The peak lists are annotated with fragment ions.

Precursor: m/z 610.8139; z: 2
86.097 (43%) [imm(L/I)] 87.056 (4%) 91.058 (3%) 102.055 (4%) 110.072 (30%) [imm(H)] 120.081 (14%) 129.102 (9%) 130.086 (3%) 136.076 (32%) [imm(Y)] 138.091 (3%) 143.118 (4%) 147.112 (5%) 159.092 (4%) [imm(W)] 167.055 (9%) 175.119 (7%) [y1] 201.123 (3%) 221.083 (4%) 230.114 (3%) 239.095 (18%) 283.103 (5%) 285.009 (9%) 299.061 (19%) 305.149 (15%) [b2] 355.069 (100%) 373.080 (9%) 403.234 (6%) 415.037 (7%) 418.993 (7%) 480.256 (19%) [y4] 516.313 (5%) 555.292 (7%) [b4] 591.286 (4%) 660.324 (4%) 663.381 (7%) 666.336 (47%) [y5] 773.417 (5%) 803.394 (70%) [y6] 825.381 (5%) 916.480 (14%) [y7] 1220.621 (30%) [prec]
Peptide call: (fo)-IYLHWAAYR, 85%
PTMs: formylation on the N-terminus; Chemical formula: C60H81N15O13; Cleavages seen: 5 of 8; From protein: Uncharacterized protein (BKM63_19670, A0A1J7C3A5); Protein positions: 94-102; Neutral mass: 1219.613 Da

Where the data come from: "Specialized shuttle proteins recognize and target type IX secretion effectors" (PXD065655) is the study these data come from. The biological material was derived from Flavobacterium johnsoniae. Experimental condition: strain: CJ1827 (streptomycin-resistant derivative of ATCC 17061); material: cell lysate; medium: Casitone Yeast Extract (CYE); extract: anti-GFP co-immunoprecipitation after DSSO cross-linking. Protease: trypsin. MS/MS acquired on Q Exactive Plus. Fragment m/z values are singly charged equivalents where a charge could be assigned, and as recorded otherwise.